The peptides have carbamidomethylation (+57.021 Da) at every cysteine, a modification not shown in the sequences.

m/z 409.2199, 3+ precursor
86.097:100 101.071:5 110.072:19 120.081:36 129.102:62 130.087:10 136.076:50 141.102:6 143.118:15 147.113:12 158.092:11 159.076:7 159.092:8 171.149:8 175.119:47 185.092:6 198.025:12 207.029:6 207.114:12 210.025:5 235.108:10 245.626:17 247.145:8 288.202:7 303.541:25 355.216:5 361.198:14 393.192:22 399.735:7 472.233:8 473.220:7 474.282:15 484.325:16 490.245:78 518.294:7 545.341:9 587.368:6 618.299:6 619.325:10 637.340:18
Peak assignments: y1 +R at 175.119; y3 +SM at 393.192; y4 +P at 490.245; y4^2 at 245.626; b5 at 637.340; y1-NH3 at 158.092; y4-H2O at 472.233; y4-NH3 at 473.220; b3-H2O at 355.216; b5-H2O at 619.325; int. PS at 185.092; imm L/I at 86.097; imm Y at 136.076
Suggested sequence: KMLTYVPSMR
Conf.: very high
Modifications: none; Chemical formula: C54H92N14O14S2; Mass error: +1.6 ppm; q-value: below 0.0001; Observed mass: 1224.638 Da

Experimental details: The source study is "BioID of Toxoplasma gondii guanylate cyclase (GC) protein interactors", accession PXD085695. The origin of the sample is Toxoplasma gondii RH. Experimental condition: strain: RH; material: tachyzoites (purified from human foreskin fibroblasts); treatment: biotin 160 µM; time: 18 h; medium: D10 medium on human foreskin fibroblasts; extract: streptavidin pull-down of biotinylated proteins, on-bead trypsin digest. Protein cleavage by trypsin. Measured on Q Exactive.